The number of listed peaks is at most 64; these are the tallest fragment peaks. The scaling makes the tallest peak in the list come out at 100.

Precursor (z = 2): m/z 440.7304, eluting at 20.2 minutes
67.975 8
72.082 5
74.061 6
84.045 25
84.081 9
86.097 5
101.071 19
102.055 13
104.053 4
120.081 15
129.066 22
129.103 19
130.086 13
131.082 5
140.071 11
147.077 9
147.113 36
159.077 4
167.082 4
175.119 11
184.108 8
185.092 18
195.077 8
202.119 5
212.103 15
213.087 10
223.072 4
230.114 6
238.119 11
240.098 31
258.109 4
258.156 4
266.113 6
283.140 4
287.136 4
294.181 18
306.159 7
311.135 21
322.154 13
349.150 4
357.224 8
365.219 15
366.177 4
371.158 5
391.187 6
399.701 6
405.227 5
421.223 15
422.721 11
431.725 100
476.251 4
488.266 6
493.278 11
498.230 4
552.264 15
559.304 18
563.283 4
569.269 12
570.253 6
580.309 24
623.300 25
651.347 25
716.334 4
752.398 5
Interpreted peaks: 74.061 = immonium T | 84.045 = immonium Q-NH3 | 84.081 = immonium K-NH3 | 101.071 = a1 | 120.081 = immonium F | 129.103 = y1-H2O | 130.086 = y1-NH3 | 131.082 = internal AS-CO | 147.113 = y1 | 159.077 = internal AS | 202.119 = a2 | 212.103 = b2-H2O | 213.087 = b2-NH3 | 230.114 = b2 | 283.140 = b3-H2O | 287.136 = internal ASQ | 294.181 = y2 | 365.219 = y3 | 371.158 = b4-NH3 | 431.725 = parent-H2O^2 | 476.251 = y4-NH3 | 493.278 = y4 | 498.230 = b5-H2O | 563.283 = y5-NH3 | 569.269 = b6-H2O | 570.253 = b6-NH3 | 580.309 = y5 | 651.347 = y6 | 716.334 = b7-H2O | 752.398 = y7
Peptide call: QTASQAFK
Assignment confidence: secure
Formula: C38H61N11O13
Cleavages seen: 7 of 7
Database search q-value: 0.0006
Protein's organism: Pristionchus pacificus
Measured neutral mass: 879.446 Da

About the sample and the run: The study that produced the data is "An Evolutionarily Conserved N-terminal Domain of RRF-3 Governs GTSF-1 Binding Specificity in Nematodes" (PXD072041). Species in the dataset: Caenorhabditis briggsae and Pristionchus pacificus. Sample conditions: material: whole animals (gravid adults); genotype: wild type; treatment: IgG control (rabbit IgG); time: adult; extract: immunoprecipitation. The protein sample was treated with trypsin for digestion. Setup: Q Exactive Plus, HCD.